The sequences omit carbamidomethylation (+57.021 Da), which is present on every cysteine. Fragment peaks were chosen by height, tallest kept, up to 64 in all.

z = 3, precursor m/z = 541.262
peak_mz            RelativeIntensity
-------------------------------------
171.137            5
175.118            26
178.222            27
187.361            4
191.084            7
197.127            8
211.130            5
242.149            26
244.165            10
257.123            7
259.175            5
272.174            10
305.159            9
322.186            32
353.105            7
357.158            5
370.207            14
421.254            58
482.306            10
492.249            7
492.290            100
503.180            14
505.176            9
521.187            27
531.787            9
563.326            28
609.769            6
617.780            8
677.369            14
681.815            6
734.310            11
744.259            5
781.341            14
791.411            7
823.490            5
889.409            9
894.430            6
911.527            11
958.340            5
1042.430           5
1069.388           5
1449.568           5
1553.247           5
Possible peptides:
#1 GALQQSMDNNAAVFR (confidence 99%)
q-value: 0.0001
Residues the ladder does not order: G1-L3, Q5-D8
Peaks accounted for: 175.118 [y1], 211.130 [y3 2+], 242.149 [b3], 257.123 [internal-QQ], 305.159 [y2-NH3], 322.186 [y2], 370.207 [b4], 421.254 [y3], 492.290 [y4], 563.326 [y5], 617.780 [y11-H2O 2+], 677.369 [y6], 681.815 [y12-H2O 2+], 791.411 [y7], 889.409 [y8-NH3]

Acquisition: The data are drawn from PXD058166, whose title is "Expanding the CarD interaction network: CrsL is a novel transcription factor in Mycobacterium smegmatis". Source organism: Mycolicibacterium smegmatis. Experimental condition: material: cells; genotype: ApeB-FLAG; treatment: anhydrotetracycline induction; dose: 10 ng/mL anhydrotetracycline; time: stationary phase (24 h); medium: Middlebrook 7H9 with 0.2% glycerol and 0.05% Tween 80; extract: anti-FLAG immunoprecipitation eluate. Proteolytic enzyme: trypsin. Spectra were recorded on Orbitrap Fusion Lumos using HCD fragmentation.